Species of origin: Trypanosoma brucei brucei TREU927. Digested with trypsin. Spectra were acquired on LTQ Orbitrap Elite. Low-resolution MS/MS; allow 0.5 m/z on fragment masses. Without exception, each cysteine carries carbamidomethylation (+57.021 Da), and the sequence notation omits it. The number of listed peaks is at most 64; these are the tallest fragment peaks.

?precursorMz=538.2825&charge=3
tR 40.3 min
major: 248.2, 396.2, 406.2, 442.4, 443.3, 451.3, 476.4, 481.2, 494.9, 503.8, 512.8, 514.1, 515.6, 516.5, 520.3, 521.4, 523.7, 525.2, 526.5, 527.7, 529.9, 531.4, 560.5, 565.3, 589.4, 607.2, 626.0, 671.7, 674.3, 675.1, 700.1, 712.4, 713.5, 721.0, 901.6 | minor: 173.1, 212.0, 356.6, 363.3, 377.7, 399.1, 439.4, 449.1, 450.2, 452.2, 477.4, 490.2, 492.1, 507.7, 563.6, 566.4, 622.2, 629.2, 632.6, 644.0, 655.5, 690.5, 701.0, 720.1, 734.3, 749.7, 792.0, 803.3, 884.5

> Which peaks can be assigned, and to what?
451.3  y8++
712.4  b6
442.4  y8-H2O++
565.3  b5
713.5  b6 isotope
626.0  b11++
512.8  b9++
560.5  b10-H2O++
248.2  y2
476.4  y4
901.6  y8
589.4  y5
503.8  b9-H2O++
396.2  b7-H2O++
566.4  b5 isotope
690.5  y6
363.3  y3

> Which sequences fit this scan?
HAQIDFPNTLLDTK
Confidence: 0.99

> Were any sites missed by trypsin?
Missed sites: 0.

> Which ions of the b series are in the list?
b5, b6, b9 and b11.